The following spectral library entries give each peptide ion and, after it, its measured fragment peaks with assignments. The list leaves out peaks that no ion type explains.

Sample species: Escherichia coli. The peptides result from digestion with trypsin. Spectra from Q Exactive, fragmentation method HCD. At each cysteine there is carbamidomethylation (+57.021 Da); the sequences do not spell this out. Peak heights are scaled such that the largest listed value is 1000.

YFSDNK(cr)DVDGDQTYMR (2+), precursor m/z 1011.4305
[
MZ 120.081, ab 353, id Imm-F
MZ 136.076, ab 690, id Imm-Y
MZ 175.119, ab 370, id y1
MZ 235.108, ab 35, id int(FS)
MZ 283.144, ab 912, id a2
MZ 306.159, ab 259, id y2
MZ 311.139, ab 323, id b2
MZ 311.172, ab 111, id int(NK(cr))
MZ 312.153, ab 107, id int(K(cr)D)
MZ 317.110, ab 37, id int(SDN)
MZ 398.171, ab 66, id b3
MZ 411.223, ab 27, id int(K(cr)DV)
MZ 426.200, ab 173, id int(DNK(cr))
MZ 469.224, ab 242, id y3
MZ 570.271, ab 261, id y4
MZ 627.239, ab 133, id b5
MZ 681.303, ab 81, id y5-17
MZ 698.329, ab 537, id y5
MZ 806.334, ab 96, id b6-17
MZ 813.353, ab 91, id y6
MZ 823.364, ab 35, id b6
MZ 870.378, ab 850, id y7
MZ 985.404, ab 1000, id y8
MZ 1084.472, ab 469, id y9
MZ 1199.500, ab 902, id y10
]
How sure: highly likely, 90%

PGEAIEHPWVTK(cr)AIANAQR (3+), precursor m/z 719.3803
[
MZ 110.072, ab 601, id Imm-H
MZ 127.087, ab 216, id a2
MZ 155.082, ab 466, id b2
MZ 175.119, ab 312, id y1
MZ 235.119, ab 158, id int(HP)
MZ 267.110, ab 154, id int(EH)
MZ 284.125, ab 283, id b3
MZ 298.176, ab 114, id int(TK(cr))
MZ 355.161, ab 367, id b4
MZ 367.677, ab 131, id b7^2+
MZ 369.215, ab 114, id int(TK(cr)A)
MZ 374.216, ab 114, id y3
MZ 383.209, ab 125, id int(PWV)
MZ 488.257, ab 380, id y4
MZ 509.245, ab 218, id b9^2+
MZ 559.295, ab 993, id y5
MZ 609.299, ab 154, id b11^2+
MZ 672.379, ab 808, id y6
MZ 706.354, ab 179, id a7
MZ 711.896, ab 129, id y12^2+
MZ 734.346, ab 658, id b7
MZ 742.885, ab 124, id b13^2+
MZ 743.416, ab 1000, id y7
MZ 937.006, ab 112, id y16^2+
MZ 939.541, ab 327, id y8
MZ 1017.480, ab 155, id b9
MZ 1030.044, ab 238, id y18^2+
MZ 1040.584, ab 549, id y9
MZ 1116.546, ab 164, id b10
MZ 1139.654, ab 285, id y10
MZ 1422.788, ab 476, id y12
]
How sure: highly likely, 90%

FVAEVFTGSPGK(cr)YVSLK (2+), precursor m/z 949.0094
[
MZ 120.081, ab 796, id Imm-F
MZ 129.102, ab 157, id y1-18
MZ 130.086, ab 73, id y1-17
MZ 136.076, ab 104, id Imm-Y
MZ 147.113, ab 209, id y1
MZ 171.113, ab 116, id int(VA)
MZ 173.092, ab 69, id int(AE-28)
MZ 201.087, ab 554, id int(AE)
MZ 201.124, ab 85, id int(SL)
MZ 219.149, ab 869, id a2
MZ 229.118, ab 92, id int(EV)
MZ 231.115, ab 62, id int(FT-18)
MZ 247.144, ab 979, id b2
MZ 249.123, ab 91, id int(FT)
MZ 260.197, ab 89, id y2
MZ 300.155, ab 753, id int(VAE)
MZ 318.181, ab 571, id b3
MZ 347.229, ab 355, id y3
MZ 351.203, ab 268, id int(PGK(cr))
MZ 376.186, ab 107, id int(EVF)
MZ 399.225, ab 120, id int(VAEV)
MZ 419.229, ab 327, id a4
MZ 446.297, ab 211, id y4
MZ 447.224, ab 830, id b4
MZ 514.267, ab 225, id int(PGK(cr)Y)
MZ 518.299, ab 169, id a5
MZ 546.293, ab 172, id b5
MZ 609.361, ab 360, id y5
MZ 613.335, ab 262, id int(PGK(cr)YV)
MZ 700.366, ab 107, id int(PGK(cr)YVS)
MZ 862.501, ab 64, id y7
MZ 959.556, ab 1000, id y8
MZ 1046.588, ab 223, id y9
MZ 1085.598, ab 59, id y10-18
MZ 1103.609, ab 629, id y10
MZ 1186.652, ab 55, id y11-18
MZ 1204.658, ab 607, id y11
MZ 1333.716, ab 103, id y12-18
MZ 1351.729, ab 697, id y12
MZ 1450.800, ab 193, id y13
MZ 1579.830, ab 68, id y14
]
How sure: highly likely, 90%